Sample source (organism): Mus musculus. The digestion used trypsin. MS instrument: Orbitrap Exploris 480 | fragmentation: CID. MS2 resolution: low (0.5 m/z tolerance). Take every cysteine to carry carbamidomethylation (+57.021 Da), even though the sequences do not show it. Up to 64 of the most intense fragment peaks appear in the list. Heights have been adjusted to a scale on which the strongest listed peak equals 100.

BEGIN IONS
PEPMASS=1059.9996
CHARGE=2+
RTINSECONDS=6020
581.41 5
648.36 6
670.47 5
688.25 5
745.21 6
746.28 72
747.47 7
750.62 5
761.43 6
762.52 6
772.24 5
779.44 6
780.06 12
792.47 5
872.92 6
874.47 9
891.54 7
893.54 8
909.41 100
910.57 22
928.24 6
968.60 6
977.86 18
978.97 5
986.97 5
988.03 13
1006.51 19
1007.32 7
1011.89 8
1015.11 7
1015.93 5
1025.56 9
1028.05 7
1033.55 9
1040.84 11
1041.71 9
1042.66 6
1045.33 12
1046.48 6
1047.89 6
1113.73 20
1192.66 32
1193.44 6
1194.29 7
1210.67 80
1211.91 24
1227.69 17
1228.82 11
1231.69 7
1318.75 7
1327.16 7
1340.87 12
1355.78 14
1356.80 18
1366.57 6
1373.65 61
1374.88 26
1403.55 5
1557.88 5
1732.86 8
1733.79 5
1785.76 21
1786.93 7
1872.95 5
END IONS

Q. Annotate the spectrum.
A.
| m/z | ion |
|---|---|
| 746.28 | y7 |
| 909.41 | y8 +Y |
| 1113.73 | y10 +GF |
| 1227.69 | y11 +N |
| 1340.87 | y12 +I |
| 1732.86 | y15 +TCM |
| 648.36 | b6 |
| 779.44 | b7 +M |
| 1006.51 | b9 +IN |
| 1210.67 | b11 +GF |
| 1373.65 | b12 +Y |
| 1557.88 | b14 +PS |
| 1785.76 | b16 +DI |
| 1872.95 | b17 +S |
| 891.54 | y8-H2O |
| 761.43 | b7-H2O |
| 874.47 | b8-H2O |
| 1045.33 | b10-H2O |
| 1192.66 | b11-H2O |
| 1355.78 | b12-H2O |
| 1356.80 | b12-NH3 |
| 747.47 | y7 isotope |
| 910.57 | y8 isotope |
| 1007.32 | b9 isotope |
| 1228.82 | y11 isotope |
| 1733.79 | y15 isotope |
| 1786.93 | b16 isotope |

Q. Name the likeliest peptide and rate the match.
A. SVSLTCMINGFYPSDISVE
Conf.: confident